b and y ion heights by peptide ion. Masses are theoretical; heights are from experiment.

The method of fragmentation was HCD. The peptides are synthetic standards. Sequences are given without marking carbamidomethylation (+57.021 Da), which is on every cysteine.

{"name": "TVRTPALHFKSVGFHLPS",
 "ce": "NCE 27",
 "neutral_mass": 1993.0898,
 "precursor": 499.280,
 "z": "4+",
 "mass_to_charge": [106.050, 201.123, 203.103, 278.166, 313.685, 316.187, 413.572, 419.224, 438.756, 446.594, 456.919, 458.272, 512.290, 559.803, 560.311, 576.338, 598.005, 598.665, 619.854, 626.362, 628.333, 657.336, 739.446, 771.433, 839.962],
 "intensity": [2, 1, 100, 2, 3, 5, 1, 5, 10, 4, 2, 2, 5, 3, 90, 5, 79, 32, 2, 8, 7, 4, 7, 5, 6],
 "assignment": ["y1", "b2", "y2", "b5++", "b6++", "y3", "b11+++", "y11+++", "b8++", "b12+++", "y12+++", "b4", "b9++", "y10++", "b15+++", "b10++", "b16+++", "y16+++", "b11++", "b6", "y11++", "y6", "b7", "b14++", "b15++"]}

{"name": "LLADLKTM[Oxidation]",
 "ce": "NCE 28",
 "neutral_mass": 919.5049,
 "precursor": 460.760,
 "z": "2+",
 "mass_to_charge": [166.053, 227.175, 267.101, 395.196, 404.218, 413.239, 508.280, 623.307, 694.344, 807.428],
 "intensity": [1, 31, 7, 13, 4, 4, 27, 24, 100, 17],
 "assignment": ["y1", "b2", "y2", "y3", "y7++", "b4", "y4", "y5", "y6", "y7"]}

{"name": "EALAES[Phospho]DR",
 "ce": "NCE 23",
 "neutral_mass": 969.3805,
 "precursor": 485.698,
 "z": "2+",
 "mass_to_charge": [175.119, 201.087, 290.146, 314.171, 329.116, 385.208, 385.658, 421.176, 457.144, 514.251, 586.187, 657.224, 770.308, 841.345],
 "intensity": [4, 38, 6, 16, 20, 4, 61, 5, 38, 1, 54, 100, 36, 2],
 "assignment": ["y1", "b2", "y2", "b3", "y5++", "b4", "y6++", "y7++", "y3", "b5", "y4", "y5", "y6", "y7"]}

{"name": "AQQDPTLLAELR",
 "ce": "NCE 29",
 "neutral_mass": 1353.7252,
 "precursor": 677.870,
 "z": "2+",
 "mass_to_charge": [200.103, 288.203, 328.162, 443.188, 456.779, 488.283, 601.367, 912.551, 1027.578, 1155.637],
 "intensity": [45, 6, 10, 14, 5, 17, 17, 100, 41, 53],
 "assignment": ["b2", "y2", "b3", "b4", "y8++", "y4", "y5", "y8", "y9", "y10"]}

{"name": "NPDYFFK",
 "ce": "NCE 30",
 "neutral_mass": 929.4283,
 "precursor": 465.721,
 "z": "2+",
 "mass_to_charge": [147.113, 212.103, 294.181, 327.130, 408.700, 441.250, 490.193, 604.313, 719.340, 816.393],
 "intensity": [56, 7, 83, 1, 100, 30, 1, 30, 52, 21],
 "assignment": ["y1", "b2", "y2", "b3", "y6++", "y3", "b4", "y4", "y5", "y6"]}

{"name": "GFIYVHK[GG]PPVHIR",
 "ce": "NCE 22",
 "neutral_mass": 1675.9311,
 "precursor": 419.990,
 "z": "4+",
 "mass_to_charge": [205.097, 318.181, 359.722, 366.549, 399.572, 425.262, 453.926, 480.791, 491.621, 549.320, 598.854, 621.383, 680.386, 718.436],
 "intensity": [8, 1, 3, 5, 8, 2, 32, 4, 100, 10, 10, 1, 5, 3],
 "assignment": ["b2", "b3", "y6++", "y8+++", "y9+++", "y3", "y10+++", "y7++", "y11+++", "y8++", "y9++", "y5", "y10++", "y6"]}

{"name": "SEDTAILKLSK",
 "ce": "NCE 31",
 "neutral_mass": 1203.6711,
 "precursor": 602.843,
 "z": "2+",
 "mass_to_charge": [147.113, 217.082, 234.145, 332.109, 347.229, 433.157, 437.292, 475.324, 494.806, 504.194, 559.327, 588.408, 617.278, 701.492, 772.529, 873.577, 988.604],
 "intensity": [71, 100, 31, 46, 23, 19, 22, 40, 46, 22, 17, 57, 13, 51, 52, 27, 76],
 "assignment": ["y1", "b2", "y2", "b3", "y3", "b4", "y8++", "y4", "y9++", "b5", "y10++", "y5", "b6", "y6", "y7", "y8", "y9"]}

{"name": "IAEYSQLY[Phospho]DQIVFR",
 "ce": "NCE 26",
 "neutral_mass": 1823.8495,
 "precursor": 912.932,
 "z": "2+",
 "mass_to_charge": [175.119, 185.128, 314.171, 322.187, 421.256, 477.234, 534.340, 564.266, 631.302, 662.398, 674.818, 692.325, 756.350, 777.425, 805.409, 820.871, 856.390, 1020.455, 1133.539, 1291.524, 1348.630],
 "intensity": [22, 36, 52, 45, 52, 15, 14, 5, 16, 16, 16, 24, 42, 32, 7, 8, 8, 100, 92, 6, 89],
 "assignment": ["y1", "b2", "b3", "y2", "y3", "b4", "y4", "b5", "y9++", "y5", "y10++", "b6", "y11++", "y6", "b7", "y12++", "y13++", "y7", "y8", "b10", "y10"]}

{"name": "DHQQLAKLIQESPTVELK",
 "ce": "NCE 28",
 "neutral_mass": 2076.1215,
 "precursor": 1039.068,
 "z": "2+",
 "mass_to_charge": [253.093, 260.197, 381.152, 389.239, 509.210, 622.294, 686.408, 693.331, 773.440, 795.418, 821.426, 844.952, 902.483, 909.473, 913.025, 934.510, 966.015, 981.555, 1030.542, 1047.595, 1143.626, 1175.653, 1256.710, 1304.696, 1384.805, 1391.728, 1455.842],
 "intensity": [21, 14, 21, 21, 36, 36, 36, 43, 36, 14, 21, 14, 14, 57, 36, 21, 21, 100, 100, 36, 29, 7, 21, 7, 14, 14, 7],
 "assignment": ["b2", "y2", "b3", "y3", "b4", "b5", "y6", "b6", "y7", "b14++", "b7", "b15++", "y8", "b16++", "y16++", "b8", "b17++", "y17++", "y9", "b9", "y10", "b10", "y11", "b11", "y12", "b12", "y13"]}

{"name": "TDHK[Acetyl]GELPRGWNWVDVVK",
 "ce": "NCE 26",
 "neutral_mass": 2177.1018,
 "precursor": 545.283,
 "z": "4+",
 "mass_to_charge": [147.113, 246.181, 280.176, 345.250, 354.141, 355.659, 412.201, 460.277, 524.246, 559.345, 567.289, 581.268, 660.328, 678.006, 678.365, 693.025, 710.310, 717.350, 734.907, 745.424, 799.428, 810.389, 823.394, 917.437],
 "intensity": [8, 10, 1, 6, 3, 7, 7, 61, 5, 40, 2, 1, 10, 4, 45, 4, 18, 100, 5, 8, 1, 34, 5, 4],
 "assignment": ["y1", "y2", "y5++", "y3", "b3", "b6++", "b7++", "y4", "b4", "y5", "b10++", "b5", "b11++", "b17+++", "y11++", "y17+++", "b6", "b12++", "y12++", "y6", "y13++", "b13++", "b7", "b15++"]}

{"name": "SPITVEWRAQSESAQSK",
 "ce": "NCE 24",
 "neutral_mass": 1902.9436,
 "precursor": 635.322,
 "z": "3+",
 "mass_to_charge": [185.092, 298.176, 399.224, 546.276, 627.335, 639.315, 703.837, 753.371, 803.895, 860.437],
 "intensity": [13, 13, 8, 3, 5, 21, 37, 39, 100, 39],
 "assignment": ["b2", "b3", "b4", "y10++", "b6", "y11++", "y12++", "y13++", "y14++", "y15++"]}

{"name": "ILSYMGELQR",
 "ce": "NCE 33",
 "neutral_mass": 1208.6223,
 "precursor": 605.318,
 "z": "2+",
 "mass_to_charge": [175.119, 227.175, 303.178, 314.207, 367.187, 416.262, 545.304, 602.326, 733.366, 896.429, 983.461, 1096.546],
 "intensity": [9, 28, 3, 8, 2, 7, 5, 42, 37, 22, 100, 12],
 "assignment": ["y1", "b2", "y2", "b3", "y6++", "y3", "y4", "y5", "y6", "y7", "y8", "y9"]}

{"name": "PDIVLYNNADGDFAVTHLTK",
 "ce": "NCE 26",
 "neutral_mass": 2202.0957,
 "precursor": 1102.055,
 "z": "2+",
 "mass_to_charge": [213.087, 248.160, 326.171, 361.245, 425.239, 498.303, 538.324, 599.351, 698.420, 701.387, 769.457, 815.430, 889.939, 916.525, 939.473, 996.015, 1000.510, 1029.002, 1088.573, 1115.537, 1203.600, 1274.638, 1287.585, 1388.680, 1502.723, 1665.787, 1778.871],
 "intensity": [44, 7, 86, 23, 100, 22, 86, 57, 11, 50, 12, 10, 11, 28, 25, 28, 10, 9, 56, 33, 35, 28, 9, 36, 44, 25, 9],
 "assignment": ["b2", "y2", "b3", "y3", "b4", "y4", "b5", "y5", "y6", "b6", "y7", "b7", "y16++", "y8", "y17++", "y18++", "b9", "b19++", "y10", "b10", "y11", "y12", "b12", "y13", "y14", "y15", "y16"]}